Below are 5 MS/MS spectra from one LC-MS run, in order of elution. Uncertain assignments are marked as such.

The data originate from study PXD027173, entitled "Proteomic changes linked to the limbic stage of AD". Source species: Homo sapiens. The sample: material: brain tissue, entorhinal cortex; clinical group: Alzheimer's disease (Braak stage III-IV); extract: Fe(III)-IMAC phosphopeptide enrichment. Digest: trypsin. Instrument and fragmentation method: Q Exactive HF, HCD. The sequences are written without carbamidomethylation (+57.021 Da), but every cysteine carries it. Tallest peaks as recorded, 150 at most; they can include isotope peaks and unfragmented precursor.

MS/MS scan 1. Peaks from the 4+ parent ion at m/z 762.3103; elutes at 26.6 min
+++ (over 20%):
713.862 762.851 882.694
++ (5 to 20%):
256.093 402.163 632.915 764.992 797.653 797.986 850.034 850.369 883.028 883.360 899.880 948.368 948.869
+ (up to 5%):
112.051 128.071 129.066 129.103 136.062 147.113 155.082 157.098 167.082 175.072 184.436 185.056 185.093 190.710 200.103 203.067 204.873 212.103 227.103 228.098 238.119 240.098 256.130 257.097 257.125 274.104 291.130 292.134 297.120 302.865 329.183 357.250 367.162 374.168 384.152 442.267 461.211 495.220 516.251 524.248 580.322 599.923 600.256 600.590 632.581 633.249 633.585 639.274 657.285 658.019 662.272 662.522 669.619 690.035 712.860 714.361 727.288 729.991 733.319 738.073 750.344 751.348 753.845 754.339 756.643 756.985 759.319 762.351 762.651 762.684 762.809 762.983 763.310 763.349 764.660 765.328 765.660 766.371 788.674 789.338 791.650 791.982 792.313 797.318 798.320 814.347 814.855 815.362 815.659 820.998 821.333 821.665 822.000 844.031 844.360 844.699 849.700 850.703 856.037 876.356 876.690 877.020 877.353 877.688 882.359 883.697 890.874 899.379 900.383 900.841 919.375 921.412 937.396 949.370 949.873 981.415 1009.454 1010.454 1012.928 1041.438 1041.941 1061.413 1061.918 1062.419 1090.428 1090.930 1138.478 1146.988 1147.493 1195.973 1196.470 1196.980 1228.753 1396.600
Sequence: DSAQPSAPNGPEPGGS(ph)DQEHSPHHQCSR
Estimated probability: 0.80
Lower-ranked matches: DSAQPSAPNGPEPGGSDQEHS(ph)PHHQCSR (0.10)
Organism: Homo sapiens; Observed mass: 3045.212 Da
Peak assignments for the leading candidate: 256.093 b3-H2O, 948.869 y16++ iso1, 632.915 y16+++ iso1, 948.368 y16++, 402.163 b4, 899.880 y16-H3PO4++ iso1, 203.067 b2, 632.581 y16+++, 185.056 b2-H2O, 949.370 y16++ iso2, 633.249 y16+++ iso2, 274.104 b3, 797.318 y21+++, 882.359 y24+++, 899.379 y16-H3PO4++, 1061.918 y18++ iso1, 256.130 internal-PSA, 175.072 a2, 238.119 internal-PSA-H2O, 900.383 y16-H3PO4++ iso2, 495.220 internal-PNGPE, 921.412 y7, 759.319 y12++, 461.211 y7++, 257.097 b3-H2O iso1, 212.103 internal-PGG, 384.152 b4-H2O, 657.285 b7, 639.274 b7-H2O, 524.248 internal-PSAPNG, 949.873 y16++ iso3, 633.585 y16+++ iso3, 374.168 a4, 1061.413 y18++, 820.998 y22+++, 1062.419 y18++ iso2

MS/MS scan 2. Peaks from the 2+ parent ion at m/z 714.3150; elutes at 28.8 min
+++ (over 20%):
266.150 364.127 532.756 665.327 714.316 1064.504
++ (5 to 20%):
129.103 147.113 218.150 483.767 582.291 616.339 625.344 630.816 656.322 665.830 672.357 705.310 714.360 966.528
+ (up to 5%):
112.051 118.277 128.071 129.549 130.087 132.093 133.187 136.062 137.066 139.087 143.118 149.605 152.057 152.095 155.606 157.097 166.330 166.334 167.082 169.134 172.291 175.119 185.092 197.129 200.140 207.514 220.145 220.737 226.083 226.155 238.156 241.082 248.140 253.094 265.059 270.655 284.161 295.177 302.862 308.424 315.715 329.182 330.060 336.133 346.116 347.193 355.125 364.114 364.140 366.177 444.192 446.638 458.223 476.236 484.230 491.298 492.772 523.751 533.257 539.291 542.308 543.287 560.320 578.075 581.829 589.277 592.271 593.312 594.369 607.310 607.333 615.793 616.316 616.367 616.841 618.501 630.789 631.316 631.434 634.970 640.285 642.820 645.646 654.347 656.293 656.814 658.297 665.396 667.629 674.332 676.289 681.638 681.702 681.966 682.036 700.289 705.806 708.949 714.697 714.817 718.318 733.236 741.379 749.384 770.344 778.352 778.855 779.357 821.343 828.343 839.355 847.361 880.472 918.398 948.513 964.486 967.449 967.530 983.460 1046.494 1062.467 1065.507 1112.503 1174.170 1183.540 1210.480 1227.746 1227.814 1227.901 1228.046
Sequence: S(ph)PVPKS(ph)PVEEAK
Estimated probability: 0.99
Organism: Homo sapiens; Observed mass: 1426.615 Da
Peak assignments: 665.327 precursor-H3PO4++, 1064.504 y9, 532.756 y9++, 714.316 precursor++, 266.150 b3-H3PO4, 364.127 b3, 966.528 y9-H3PO4, 672.357 y6, 630.816 y11++, 218.150 y2, 129.103 y1-H2O, 705.310 precursor-H2O++, 483.767 y9-H3PO4++, 582.291 y10++, 665.830 precursor-H3PO4++ iso1, 147.113 y1, 226.155 internal-PK, 347.193 y3, 1046.494 y9-H2O, 581.829 y11-H3PO4++, 839.355 y7, 476.236 y4, 741.379 y7-H3PO4, 130.087 y1-NH3, 714.817 precursor++ iso1, 169.134 internal-PV-CO, 1112.503 b10-H3PO4, 983.460 b9-H3PO4, 658.297 b6-H3PO4, 265.059 b2, 491.298 b5-H3PO4, 533.257 y9++ iso1, 200.140 y2-H2O, 1183.540 b11-H3PO4, 346.116 b3-H2O, 167.082 b2-H3PO4, 336.133 a3, 329.182 y3-H2O, 197.129 internal-PV, 589.277 b5, 484.230 y8++, 1210.480 b10, 967.449 y8, 1065.507 y9 iso1, 592.271 b11-H3PO4++, 718.318 internal-PKS(ph)PVE, 821.343 y7-H2O, 705.806 precursor-H2O++ iso1, 458.223 y4-H2O, 631.316 y11++ iso1, 654.347 y6-H2O, 523.751 y9-H2O++, 967.530 y9-H3PO4 iso1

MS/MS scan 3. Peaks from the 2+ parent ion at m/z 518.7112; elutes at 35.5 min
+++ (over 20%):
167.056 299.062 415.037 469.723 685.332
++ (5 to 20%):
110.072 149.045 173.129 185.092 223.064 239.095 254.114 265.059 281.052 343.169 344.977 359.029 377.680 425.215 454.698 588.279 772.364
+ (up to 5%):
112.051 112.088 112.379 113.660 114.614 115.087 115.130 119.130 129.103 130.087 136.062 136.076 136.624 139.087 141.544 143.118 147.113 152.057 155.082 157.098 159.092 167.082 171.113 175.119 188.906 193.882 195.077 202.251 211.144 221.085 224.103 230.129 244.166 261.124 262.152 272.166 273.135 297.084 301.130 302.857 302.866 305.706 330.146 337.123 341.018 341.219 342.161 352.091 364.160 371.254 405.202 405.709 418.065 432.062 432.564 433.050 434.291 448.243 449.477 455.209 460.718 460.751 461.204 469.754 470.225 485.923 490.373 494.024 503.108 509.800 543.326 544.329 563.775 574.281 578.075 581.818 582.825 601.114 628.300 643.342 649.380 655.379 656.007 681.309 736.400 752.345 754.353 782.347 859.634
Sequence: S(ph)PSPYYSR
Estimated probability: 0.95
Observed mass: 1035.408 Da
Peak assignments: 469.723 precursor-H3PO4++, 685.332 y5, 254.114 b3-H3PO4, 343.169 y5++, 377.680 y6-H2O++, 265.059 b2, 425.215 y3, 588.279 y4, 772.364 y6, 167.082 b2-H3PO4, 175.119 y1, 754.353 y6-H2O, 470.225 precursor-H3PO4++ iso1, 352.091 b3, 136.076 Y immonium, 112.088 R-NH3 immonium, 262.152 y2

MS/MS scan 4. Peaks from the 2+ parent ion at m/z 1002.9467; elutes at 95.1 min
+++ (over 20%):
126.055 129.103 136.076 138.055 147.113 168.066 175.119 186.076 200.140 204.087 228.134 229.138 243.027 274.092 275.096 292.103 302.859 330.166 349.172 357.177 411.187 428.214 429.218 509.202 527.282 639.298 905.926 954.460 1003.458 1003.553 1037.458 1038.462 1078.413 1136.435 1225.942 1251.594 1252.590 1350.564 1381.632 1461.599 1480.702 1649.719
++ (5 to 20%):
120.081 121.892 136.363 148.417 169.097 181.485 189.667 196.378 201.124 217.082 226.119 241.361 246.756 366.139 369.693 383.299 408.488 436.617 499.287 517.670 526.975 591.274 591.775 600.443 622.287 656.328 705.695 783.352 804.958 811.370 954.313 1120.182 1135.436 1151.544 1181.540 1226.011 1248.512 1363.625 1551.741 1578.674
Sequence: NLEAVETLGSTS(ph)TICSDK
Estimated probability: 0.50
Lower-ranked matches: NLEAVETLGS(ph)TSTICSDK (0.20); NLEAVETLGSTST(ph)ICSDK (0.20); NLEAVETLGST(ph)STICSDK (0.10)
Observed mass: 2003.879 Da
Peak assignments for the leading candidate: 228.134 b2, 509.202 y4, 1037.458 y10-H3PO4, 428.214 b4, 1038.462 y10-H3PO4 iso1, 357.177 b3, 200.140 a2, 129.103 y1-H2O, 147.113 y1, 527.282 b5, 1251.594 y12-H3PO4, 411.187 b4-NH3, 639.298 b6-NH3, 429.218 b4 iso1, 229.138 b2 iso1, 349.172 y3, 330.166 internal-VET, 1078.413 y9, 1248.512 y11, 622.287 y5, 1135.436 y10, 499.287 a5, 656.328 b6

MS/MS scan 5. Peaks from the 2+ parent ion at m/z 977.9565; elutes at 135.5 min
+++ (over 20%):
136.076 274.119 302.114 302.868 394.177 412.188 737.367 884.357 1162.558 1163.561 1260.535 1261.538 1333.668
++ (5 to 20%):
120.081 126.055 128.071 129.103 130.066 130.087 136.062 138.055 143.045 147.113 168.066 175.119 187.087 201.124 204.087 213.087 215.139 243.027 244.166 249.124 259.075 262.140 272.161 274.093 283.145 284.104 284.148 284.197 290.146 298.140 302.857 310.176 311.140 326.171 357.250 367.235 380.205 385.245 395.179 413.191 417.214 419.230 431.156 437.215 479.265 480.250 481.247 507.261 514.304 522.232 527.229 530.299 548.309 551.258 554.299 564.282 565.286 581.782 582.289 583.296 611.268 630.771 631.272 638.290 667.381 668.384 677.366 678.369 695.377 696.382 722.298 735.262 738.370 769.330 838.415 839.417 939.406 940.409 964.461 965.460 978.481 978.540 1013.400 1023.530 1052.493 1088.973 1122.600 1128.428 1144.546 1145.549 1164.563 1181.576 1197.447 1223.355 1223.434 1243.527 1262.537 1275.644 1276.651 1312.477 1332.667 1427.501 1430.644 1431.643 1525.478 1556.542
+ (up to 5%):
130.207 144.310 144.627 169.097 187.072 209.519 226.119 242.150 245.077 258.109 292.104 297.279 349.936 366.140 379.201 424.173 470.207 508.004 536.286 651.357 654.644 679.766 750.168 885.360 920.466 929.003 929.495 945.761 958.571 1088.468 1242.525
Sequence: YFTLGLPTGS(ph)TPLGCYK
Estimated probability: 0.75
Lower-ranked matches: YFTLGLPTGST(ph)PLGCYK (0.10); YFTLGLPT(ph)GSTPLGCYK (0.10)
Observed mass: 1953.898 Da
Peak assignments for the leading candidate: 1162.558 y11-H3PO4, 1260.535 y11, 412.188 b3, 737.367 y6, 394.177 b3-H2O, 136.076 Y immonium, 631.272 y11++ iso1, 311.140 b2, 147.113 y1, 283.145 a2, 582.289 b5, 129.103 y1-H2O, 564.282 b5-H2O, 677.366 b6-H2O, 738.370 y6 iso1, 630.771 y11++, 272.161 internal-TLG, 395.179 b3-H2O iso1, 667.381 a6, 695.377 b6, 838.415 y7, 527.229 y4, 120.081 F immonium, 385.245 internal-TLGL, 565.286 b5-H2O iso1, 668.384 a6 iso1, 1332.667 y13-H3PO4, 310.176 y2, 284.197 internal-LGL, 965.460 y9-H3PO4 iso1, 964.461 y9-H3PO4, 1275.644 y12-H3PO4, 696.382 b6 iso1, 583.296 b5 iso1, 1430.644 y13, 554.299 a5, 413.191 b3 iso1, 419.230 internal-FTLG, 130.087 y1-NH3, 1276.651 y12-H3PO4 iso1, 284.148 a2 iso1, 507.261 b4-H2O, 581.782 y11-H3PO4++, 1242.525 y11-H2O, 470.207 y3